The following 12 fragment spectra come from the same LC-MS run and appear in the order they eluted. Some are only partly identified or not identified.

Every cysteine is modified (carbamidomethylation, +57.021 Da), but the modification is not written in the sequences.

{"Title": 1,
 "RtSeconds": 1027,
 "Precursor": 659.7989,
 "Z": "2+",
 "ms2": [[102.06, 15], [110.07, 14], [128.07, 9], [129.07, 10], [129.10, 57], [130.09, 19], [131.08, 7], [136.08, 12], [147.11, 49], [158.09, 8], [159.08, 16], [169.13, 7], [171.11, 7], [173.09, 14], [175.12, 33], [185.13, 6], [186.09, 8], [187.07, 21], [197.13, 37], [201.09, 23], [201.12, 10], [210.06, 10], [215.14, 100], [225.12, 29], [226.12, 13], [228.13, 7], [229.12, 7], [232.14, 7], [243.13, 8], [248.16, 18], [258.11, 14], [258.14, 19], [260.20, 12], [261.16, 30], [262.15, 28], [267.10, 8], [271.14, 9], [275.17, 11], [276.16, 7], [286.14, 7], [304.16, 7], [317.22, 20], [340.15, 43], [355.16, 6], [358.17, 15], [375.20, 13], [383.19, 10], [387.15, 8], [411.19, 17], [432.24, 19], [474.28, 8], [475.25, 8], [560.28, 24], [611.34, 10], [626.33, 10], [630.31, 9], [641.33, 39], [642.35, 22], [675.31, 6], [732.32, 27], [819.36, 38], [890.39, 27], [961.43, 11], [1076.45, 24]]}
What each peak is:
m/z 147.11: y1
m/z 261.16: y2
m/z 375.20: y3
m/z 560.28: y5
m/z 675.31: y6
m/z 732.32: y7
m/z 819.36: y8
m/z 890.39: y9
m/z 961.43: y10
m/z 1076.45: y11
m/z 243.13: b2
m/z 358.17: b3
m/z 129.10: y1-H2O
m/z 130.09: y1-NH3
m/z 225.12: b2-H2O
m/z 340.15: b3-H2O
m/z 411.19: b4-H2O
m/z 102.06: a1
m/z 215.14: a2
m/z 131.08: internal AS-CO
m/z 158.09: internal GQ-CO
m/z 159.08: internal AS
m/z 186.09: internal GQ
m/z 187.07: internal DA
m/z 201.12: internal ID-CO
m/z 229.12: internal ID
m/z 258.11: internal DAA
Best candidate: EIDAASGN[Deamidated]GQNNK
Conf.: 98%
Close rivals: nothing close

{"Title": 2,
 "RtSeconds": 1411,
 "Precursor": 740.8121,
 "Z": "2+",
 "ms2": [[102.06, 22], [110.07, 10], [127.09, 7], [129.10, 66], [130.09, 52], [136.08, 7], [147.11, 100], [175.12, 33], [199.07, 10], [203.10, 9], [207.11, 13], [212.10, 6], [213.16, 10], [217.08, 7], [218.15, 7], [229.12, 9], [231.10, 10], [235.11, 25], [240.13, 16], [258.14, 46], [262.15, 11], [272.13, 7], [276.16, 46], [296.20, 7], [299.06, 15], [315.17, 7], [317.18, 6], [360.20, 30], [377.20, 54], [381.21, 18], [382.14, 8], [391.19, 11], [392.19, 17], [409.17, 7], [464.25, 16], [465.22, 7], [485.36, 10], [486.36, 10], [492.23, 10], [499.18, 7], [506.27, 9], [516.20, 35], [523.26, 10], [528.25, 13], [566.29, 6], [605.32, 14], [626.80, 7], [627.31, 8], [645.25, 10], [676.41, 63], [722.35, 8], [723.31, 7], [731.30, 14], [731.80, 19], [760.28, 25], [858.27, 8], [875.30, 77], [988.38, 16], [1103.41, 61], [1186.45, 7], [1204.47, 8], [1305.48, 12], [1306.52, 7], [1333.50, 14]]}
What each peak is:
m/z 147.11: y1
m/z 276.16: y2
m/z 377.20: y3
m/z 492.23: y4
m/z 605.32: y5
m/z 272.13: b2
m/z 516.20: b4
m/z 645.25: b5
m/z 760.28: b6
m/z 875.30: b7
m/z 988.38: b8
m/z 1103.41: b9
m/z 1333.50: b11
m/z 129.10: y1-H2O
m/z 130.09: y1-NH3
m/z 258.14: y2-H2O
m/z 499.18: b4-NH3
m/z 858.27: b7-NH3
m/z 1186.45: b10-H2O
m/z 731.30: precursor-H2O^2
m/z 731.80: precursor-NH3^2
m/z 199.07: internal DT-H2O
m/z 203.10: internal TE-CO
m/z 217.08: internal DT
m/z 229.12: internal DL
m/z 231.10: internal TE
m/z 102.06: E immonium
Best candidate: RDEDEDDLDTEK via the M+1 peak
Conf.: 99%
Close rivals: nothing close

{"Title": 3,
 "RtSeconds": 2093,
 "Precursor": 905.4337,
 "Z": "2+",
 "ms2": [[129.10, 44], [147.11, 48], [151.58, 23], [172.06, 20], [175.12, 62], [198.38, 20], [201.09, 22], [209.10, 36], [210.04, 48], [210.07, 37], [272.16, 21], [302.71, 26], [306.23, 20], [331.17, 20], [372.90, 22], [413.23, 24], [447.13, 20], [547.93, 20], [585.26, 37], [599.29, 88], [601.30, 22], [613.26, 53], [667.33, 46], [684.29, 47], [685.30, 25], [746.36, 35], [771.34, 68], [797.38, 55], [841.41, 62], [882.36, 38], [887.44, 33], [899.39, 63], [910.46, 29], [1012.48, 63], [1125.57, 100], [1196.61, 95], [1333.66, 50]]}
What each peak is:
m/z 175.12: y1
m/z 413.23: y3
m/z 599.29: y5
m/z 771.34: y7
m/z 899.39: y8
m/z 1012.48: y9
m/z 1125.57: y10
m/z 1196.61: y11
m/z 1333.66: y12
m/z 667.33: y12^2
m/z 746.36: y14^2
m/z 613.26: b6
m/z 684.29: b7
m/z 797.38: b8
m/z 910.46: b9
m/z 882.36: y8-NH3
m/z 585.26: a6
m/z 209.10: internal AH
Best candidate: TSESAHALIQGDGETHR via the M+1 peak
Conf.: 99%
Close rivals: nothing close

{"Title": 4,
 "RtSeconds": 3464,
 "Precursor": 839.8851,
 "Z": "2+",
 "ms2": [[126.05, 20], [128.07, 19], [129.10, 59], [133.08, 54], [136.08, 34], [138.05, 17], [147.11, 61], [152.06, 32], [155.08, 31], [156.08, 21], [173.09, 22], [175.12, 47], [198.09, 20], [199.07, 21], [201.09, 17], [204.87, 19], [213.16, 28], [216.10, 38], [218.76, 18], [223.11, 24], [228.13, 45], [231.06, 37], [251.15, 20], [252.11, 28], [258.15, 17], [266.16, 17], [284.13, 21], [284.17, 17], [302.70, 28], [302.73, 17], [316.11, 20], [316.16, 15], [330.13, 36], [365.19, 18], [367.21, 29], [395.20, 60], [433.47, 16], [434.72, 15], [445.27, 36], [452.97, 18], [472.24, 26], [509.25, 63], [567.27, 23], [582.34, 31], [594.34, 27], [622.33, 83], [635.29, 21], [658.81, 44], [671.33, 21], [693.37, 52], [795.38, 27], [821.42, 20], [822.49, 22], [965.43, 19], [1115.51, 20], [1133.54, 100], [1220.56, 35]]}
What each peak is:
m/z 147.11: y1
m/z 284.17: y2
m/z 472.24: y4
m/z 635.29: y5
m/z 965.43: y9
m/z 1133.54: y11
m/z 567.27: y11^2
m/z 1220.56: y12
m/z 231.06: b2
m/z 330.13: b3
m/z 129.10: y1-H2O
m/z 266.16: y2-H2O
m/z 198.09: internal AGS-H2O
m/z 216.10: internal AGS
m/z 136.08: Y immonium
Best candidate: DDVQSPAGSSVYGMHK via the M+1 peak
Conf.: 99%
Close rivals: nothing close

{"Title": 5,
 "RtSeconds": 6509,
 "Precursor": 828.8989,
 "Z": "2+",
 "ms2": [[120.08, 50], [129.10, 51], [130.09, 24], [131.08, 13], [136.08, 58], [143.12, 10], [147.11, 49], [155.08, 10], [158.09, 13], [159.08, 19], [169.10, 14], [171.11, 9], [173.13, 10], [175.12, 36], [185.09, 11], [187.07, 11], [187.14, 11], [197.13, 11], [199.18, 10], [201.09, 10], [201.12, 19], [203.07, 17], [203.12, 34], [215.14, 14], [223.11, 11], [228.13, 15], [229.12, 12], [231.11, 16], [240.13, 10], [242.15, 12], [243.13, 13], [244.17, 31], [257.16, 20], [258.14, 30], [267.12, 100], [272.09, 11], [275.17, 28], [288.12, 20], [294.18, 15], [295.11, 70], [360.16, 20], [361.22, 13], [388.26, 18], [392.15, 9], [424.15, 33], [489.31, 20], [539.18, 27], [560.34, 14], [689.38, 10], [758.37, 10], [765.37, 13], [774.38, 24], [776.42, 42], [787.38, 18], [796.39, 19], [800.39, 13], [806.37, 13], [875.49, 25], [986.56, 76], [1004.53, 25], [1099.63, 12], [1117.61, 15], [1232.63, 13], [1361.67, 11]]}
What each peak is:
m/z 147.11: y1
m/z 275.17: y2
m/z 388.26: y3
m/z 489.31: y4
m/z 560.34: y5
m/z 689.38: y6
m/z 776.42: y7
m/z 1004.53: y9
m/z 1117.61: y10
m/z 1232.63: y11
m/z 295.11: b2
m/z 424.15: b3
m/z 539.18: b4
m/z 129.10: y1-H2O
m/z 130.09: y1-NH3
m/z 257.16: y2-H2O
m/z 258.14: y2-NH3
m/z 231.11: b2-CH4SO
m/z 360.16: b3-CH4SO
m/z 267.12: a2
m/z 187.14: internal TL-CO
m/z 197.13: internal TL-H2O
m/z 201.09: internal EA
m/z 201.12: internal DL-CO
m/z 215.14: internal TL
m/z 229.12: internal DL
m/z 242.15: internal LQ
m/z 243.13: internal LE
m/z 288.12: internal SEA
m/z 392.15: internal FED
m/z 120.08: F immonium
Best candidate: M[Oxidation]FEDLEVSEATLQK via the M+1 peak
Conf.: 99%
Close rivals: nothing close

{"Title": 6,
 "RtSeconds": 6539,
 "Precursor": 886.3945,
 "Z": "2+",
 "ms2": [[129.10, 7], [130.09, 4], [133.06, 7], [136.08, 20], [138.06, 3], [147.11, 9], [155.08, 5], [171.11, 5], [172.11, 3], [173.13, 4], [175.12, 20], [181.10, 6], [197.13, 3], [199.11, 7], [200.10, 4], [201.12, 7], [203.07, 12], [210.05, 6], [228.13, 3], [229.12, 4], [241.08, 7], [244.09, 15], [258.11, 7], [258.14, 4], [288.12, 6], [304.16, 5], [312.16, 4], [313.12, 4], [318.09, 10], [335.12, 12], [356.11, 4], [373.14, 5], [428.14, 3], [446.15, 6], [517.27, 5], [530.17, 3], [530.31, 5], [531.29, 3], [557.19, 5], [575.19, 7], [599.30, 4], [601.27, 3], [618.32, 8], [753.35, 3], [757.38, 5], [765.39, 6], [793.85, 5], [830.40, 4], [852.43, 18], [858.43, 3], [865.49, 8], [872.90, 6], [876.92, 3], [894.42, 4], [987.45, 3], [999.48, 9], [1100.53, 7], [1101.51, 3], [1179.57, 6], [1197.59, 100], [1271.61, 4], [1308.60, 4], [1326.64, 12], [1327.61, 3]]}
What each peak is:
m/z 175.12: y1
m/z 304.16: y2
m/z 517.27: y4
m/z 618.32: y5
m/z 765.39: y6
m/z 852.43: y7
m/z 999.48: y8
m/z 1100.53: y9
m/z 1197.59: y10
m/z 599.30: y10^2
m/z 1326.64: y11
m/z 203.07: b2
m/z 318.09: b3
m/z 446.15: b4
m/z 575.19: b5
m/z 1179.57: y10-H2O
m/z 1308.60: y11-H2O
m/z 428.14: b4-H2O
m/z 557.19: b5-H2O
m/z 171.11: internal PT-CO
m/z 181.10: internal PT-H2O
m/z 199.11: internal PT
m/z 201.12: internal VE-CO
m/z 229.12: internal VE
m/z 244.09: internal N[Deamidated]Q
m/z 258.11: internal QE
m/z 373.14: internal N[Deamidated]QE
Best candidate: SDN[Deamidated]QEPTFSFTNVER
Conf.: 98%
Close rivals: nothing close

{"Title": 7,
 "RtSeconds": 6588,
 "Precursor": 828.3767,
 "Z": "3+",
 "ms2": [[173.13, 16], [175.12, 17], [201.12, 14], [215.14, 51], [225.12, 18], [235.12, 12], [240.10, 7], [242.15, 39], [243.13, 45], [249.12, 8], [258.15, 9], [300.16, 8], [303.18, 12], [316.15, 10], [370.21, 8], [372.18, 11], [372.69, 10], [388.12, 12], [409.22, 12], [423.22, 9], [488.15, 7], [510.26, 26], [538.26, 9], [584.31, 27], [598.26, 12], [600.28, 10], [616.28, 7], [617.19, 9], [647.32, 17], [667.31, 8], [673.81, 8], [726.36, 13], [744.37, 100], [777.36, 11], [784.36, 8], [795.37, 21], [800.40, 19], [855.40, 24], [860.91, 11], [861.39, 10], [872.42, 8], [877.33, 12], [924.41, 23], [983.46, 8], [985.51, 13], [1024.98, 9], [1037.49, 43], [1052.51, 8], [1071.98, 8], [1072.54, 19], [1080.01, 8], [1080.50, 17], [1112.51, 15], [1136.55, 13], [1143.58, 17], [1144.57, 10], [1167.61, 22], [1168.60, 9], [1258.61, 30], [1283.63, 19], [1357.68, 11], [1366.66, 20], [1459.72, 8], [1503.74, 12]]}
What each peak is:
m/z 423.22: y3
m/z 510.26: y4
m/z 647.32: y5
m/z 744.37: y6
m/z 372.69: y6^2
m/z 872.42: y7
m/z 985.51: y8
m/z 1072.54: y9
m/z 1143.58: y10
m/z 1258.61: y11
m/z 1357.68: y12
m/z 860.91: y15^2
m/z 243.13: b2
m/z 372.18: b3
m/z 877.33: b7
m/z 258.15: y2-H2O
m/z 726.36: y6-H2O
m/z 855.40: y7-NH3
m/z 225.12: b2-H2O
m/z 215.14: a2
m/z 173.13: internal TV-CO
m/z 201.12: internal TV
m/z 235.12: internal PH
m/z 242.15: internal LQ
m/z 249.12: internal FT
m/z 316.15: internal TVD
m/z 598.26: internal PHSFE
Best candidate: LEEEM[Oxidation]NDFTVDASLQPHSFEK via the M+1 peak
Conf.: 99%
Close rivals: nothing close

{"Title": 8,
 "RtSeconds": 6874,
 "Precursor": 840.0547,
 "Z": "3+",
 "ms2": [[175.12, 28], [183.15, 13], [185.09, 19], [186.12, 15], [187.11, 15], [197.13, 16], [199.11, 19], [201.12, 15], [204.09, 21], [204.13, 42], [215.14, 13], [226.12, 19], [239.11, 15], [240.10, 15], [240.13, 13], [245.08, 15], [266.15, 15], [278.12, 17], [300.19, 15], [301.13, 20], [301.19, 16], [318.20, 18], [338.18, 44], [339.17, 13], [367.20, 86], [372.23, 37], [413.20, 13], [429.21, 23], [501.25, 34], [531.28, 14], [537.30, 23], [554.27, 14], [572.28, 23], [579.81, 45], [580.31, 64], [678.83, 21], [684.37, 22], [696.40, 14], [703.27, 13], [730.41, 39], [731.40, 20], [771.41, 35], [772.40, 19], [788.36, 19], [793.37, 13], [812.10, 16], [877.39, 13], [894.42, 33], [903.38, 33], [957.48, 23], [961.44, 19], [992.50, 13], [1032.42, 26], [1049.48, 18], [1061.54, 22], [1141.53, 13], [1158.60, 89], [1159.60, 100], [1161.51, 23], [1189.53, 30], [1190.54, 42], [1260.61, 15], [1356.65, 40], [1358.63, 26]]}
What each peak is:
m/z 204.13: y2
m/z 367.20: y3
m/z 537.30: y5
m/z 684.37: y6
m/z 771.41: y7
m/z 957.48: y8
m/z 1356.65: y12
m/z 678.83: y12^2
m/z 201.12: b2
m/z 338.18: b3
m/z 501.25: b4
m/z 572.28: b5
m/z 788.36: b7
m/z 903.38: b8
m/z 1032.42: b9
m/z 186.12: y2-H2O
m/z 187.11: y2-NH3
m/z 1141.53: y10-NH3
m/z 554.27: b5-H2O
Best candidate: VTHYATDDEQPTSNWSFGIYGK via the M+2 peak
Conf.: 99%
Close rivals: nothing close

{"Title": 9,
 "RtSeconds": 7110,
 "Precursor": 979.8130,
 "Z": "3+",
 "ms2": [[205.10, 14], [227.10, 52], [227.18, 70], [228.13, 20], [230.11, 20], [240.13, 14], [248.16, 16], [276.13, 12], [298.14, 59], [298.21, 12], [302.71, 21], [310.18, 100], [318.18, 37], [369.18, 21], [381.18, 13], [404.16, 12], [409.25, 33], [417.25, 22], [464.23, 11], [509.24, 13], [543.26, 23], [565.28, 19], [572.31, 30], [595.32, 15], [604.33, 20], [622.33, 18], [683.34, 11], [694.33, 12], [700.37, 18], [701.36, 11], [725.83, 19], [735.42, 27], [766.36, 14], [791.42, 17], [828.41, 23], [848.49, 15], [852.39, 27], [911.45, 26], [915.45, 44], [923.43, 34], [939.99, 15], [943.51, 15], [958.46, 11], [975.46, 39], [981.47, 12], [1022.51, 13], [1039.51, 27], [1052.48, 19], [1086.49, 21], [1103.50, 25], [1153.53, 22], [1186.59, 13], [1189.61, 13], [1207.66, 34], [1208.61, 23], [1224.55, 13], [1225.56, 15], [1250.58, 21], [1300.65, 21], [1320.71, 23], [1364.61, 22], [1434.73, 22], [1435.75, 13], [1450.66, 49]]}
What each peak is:
m/z 248.16: y2
m/z 464.23: y4
m/z 565.28: y5
m/z 694.33: y6
m/z 852.39: y8
m/z 923.43: y9
m/z 1052.48: y10
m/z 1153.53: y11
m/z 1224.55: y12
m/z 1450.66: y14
m/z 725.83: y14^2
m/z 205.10: b2
m/z 318.18: b3
m/z 417.25: b4
m/z 975.46: b10
m/z 828.41: b9-H2O
m/z 958.46: b10-NH3
m/z 230.11: internal ASA
m/z 240.13: internal AAP
m/z 298.14: internal APE
m/z 369.18: internal EAAP
m/z 1225.56: y12 iso1
Best candidate: GFIVVN[Deamidated]GASEAAPEAAPEATEASAETSETK via the M+2 peak
Conf.: 55%
Close rivals: GFIVVNGASEAAPEAAPEATEASAETSETK via the M+3 peak 35%
A deamidated peptide is hard to tell from a heavier isotope of the unmodified one.

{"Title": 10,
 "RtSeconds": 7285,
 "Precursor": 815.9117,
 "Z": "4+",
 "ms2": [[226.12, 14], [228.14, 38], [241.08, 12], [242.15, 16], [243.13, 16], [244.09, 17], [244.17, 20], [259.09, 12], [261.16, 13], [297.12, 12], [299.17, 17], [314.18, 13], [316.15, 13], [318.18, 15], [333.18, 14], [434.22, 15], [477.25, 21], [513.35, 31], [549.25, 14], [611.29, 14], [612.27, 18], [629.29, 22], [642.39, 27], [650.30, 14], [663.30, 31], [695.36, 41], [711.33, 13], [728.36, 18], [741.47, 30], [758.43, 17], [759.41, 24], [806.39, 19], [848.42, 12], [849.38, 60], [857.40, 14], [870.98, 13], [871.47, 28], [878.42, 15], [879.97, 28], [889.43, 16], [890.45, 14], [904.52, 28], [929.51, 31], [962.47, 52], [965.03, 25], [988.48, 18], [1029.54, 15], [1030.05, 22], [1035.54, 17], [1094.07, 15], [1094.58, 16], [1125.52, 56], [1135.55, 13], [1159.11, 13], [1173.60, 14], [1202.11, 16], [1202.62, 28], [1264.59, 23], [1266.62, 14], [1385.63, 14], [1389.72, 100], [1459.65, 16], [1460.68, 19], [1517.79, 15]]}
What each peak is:
m/z 244.17: y2
m/z 513.35: y4
m/z 642.39: y5
m/z 741.47: y6
m/z 904.52: y7
m/z 1389.72: y11
m/z 695.36: y11^2
m/z 1517.79: y12
m/z 759.41: y12^2
m/z 879.97: y14^2
m/z 929.51: y15^2
m/z 965.03: y16^2
m/z 1029.54: y17^2
m/z 1094.07: y18^2
m/z 1202.11: y20^2
m/z 1266.62: y21^2
m/z 316.15: b3
m/z 629.29: b6
m/z 728.36: b7
m/z 857.40: b8
m/z 870.98: y14-H2O^2
m/z 871.47: y14-NH3^2
m/z 611.29: b6-H2O
m/z 612.27: b6-NH3
m/z 711.33: b7-NH3
m/z 226.12: internal PQ
m/z 228.14: internal QV
m/z 241.08: internal EE-H2O
m/z 242.15: internal QI
m/z 243.13: internal EI
m/z 244.09: internal DQ
m/z 259.09: internal EE
m/z 299.17: internal AVQ
m/z 1030.05: y17^2 iso1
m/z 1202.62: y20^2 iso1
Best candidate: LSDQGQVESEEEAVQIKPQEMYVEIRPK via the M+1 peak
Conf.: 99%
Close rivals: nothing close

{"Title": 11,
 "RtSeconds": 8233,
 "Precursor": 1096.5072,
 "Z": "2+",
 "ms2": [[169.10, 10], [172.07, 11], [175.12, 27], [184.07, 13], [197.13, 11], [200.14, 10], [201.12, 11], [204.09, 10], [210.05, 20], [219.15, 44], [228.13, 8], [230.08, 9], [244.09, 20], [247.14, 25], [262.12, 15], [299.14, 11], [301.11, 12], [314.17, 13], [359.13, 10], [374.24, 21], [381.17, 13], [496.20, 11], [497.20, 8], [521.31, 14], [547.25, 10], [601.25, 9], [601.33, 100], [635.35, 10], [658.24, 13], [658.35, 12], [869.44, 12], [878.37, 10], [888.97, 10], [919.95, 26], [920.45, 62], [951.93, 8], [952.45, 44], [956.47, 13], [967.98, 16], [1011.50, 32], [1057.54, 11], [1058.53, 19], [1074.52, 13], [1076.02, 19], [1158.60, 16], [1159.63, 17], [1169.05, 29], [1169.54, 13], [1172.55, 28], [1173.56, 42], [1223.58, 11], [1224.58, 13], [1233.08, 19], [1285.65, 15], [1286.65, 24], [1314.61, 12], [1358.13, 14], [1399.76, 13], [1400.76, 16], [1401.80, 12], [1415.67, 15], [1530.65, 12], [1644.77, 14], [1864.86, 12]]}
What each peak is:
m/z 374.24: y3
m/z 521.31: y4
m/z 635.35: y5
m/z 869.44: y7
m/z 956.47: y8
m/z 1057.54: y9
m/z 1172.55: y10
m/z 1285.65: y11
m/z 247.14: b2
m/z 547.25: b5
m/z 878.37: y15-NH3^2
m/z 219.15: a2
m/z 1173.56: y10 iso1
m/z 1286.65: y11 iso1
Best candidate: FVGNEDNEIDTSSFNFNIK via the M+2 peak
Conf.: 98%
Close rivals: nothing close

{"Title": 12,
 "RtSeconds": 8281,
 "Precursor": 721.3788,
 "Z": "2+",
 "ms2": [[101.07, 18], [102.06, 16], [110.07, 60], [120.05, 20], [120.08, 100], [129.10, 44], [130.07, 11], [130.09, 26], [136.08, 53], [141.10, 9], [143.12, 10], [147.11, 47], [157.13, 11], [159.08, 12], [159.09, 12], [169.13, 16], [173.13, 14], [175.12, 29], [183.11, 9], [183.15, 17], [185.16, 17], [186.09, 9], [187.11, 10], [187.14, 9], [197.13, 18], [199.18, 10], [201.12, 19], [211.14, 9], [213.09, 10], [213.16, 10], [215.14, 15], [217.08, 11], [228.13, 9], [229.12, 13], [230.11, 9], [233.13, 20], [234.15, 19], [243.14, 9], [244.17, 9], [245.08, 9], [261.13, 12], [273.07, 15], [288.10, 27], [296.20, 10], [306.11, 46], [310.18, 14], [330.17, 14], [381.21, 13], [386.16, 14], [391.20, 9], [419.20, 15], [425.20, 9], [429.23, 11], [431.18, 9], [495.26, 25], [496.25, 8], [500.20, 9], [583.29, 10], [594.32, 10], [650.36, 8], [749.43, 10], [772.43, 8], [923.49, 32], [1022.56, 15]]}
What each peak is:
m/z 147.11: y1
m/z 234.15: y2
m/z 381.21: y3
m/z 495.26: y4
m/z 594.32: y5
m/z 923.49: y8
m/z 1022.56: y9
m/z 159.08: b2
m/z 306.11: b3
m/z 419.20: b4
m/z 129.10: y1-H2O
m/z 130.09: y1-NH3
m/z 288.10: b3-H2O
m/z 391.20: a4
m/z 330.17: internal SEL
m/z 429.23: internal LVSE
m/z 102.06: E immonium
m/z 120.08: F immonium
Best candidate: GTM[Oxidation]LVSELVNFSK via the M+1 peak
Conf.: 99%
Close rivals: nothing close

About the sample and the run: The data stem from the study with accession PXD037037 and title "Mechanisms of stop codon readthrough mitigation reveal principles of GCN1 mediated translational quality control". The study covers Caenorhabditis elegans and Homo sapiens. Protease used: trypsin. Mass spectrometer: Q Exactive HF. Fragmentation method: HCD.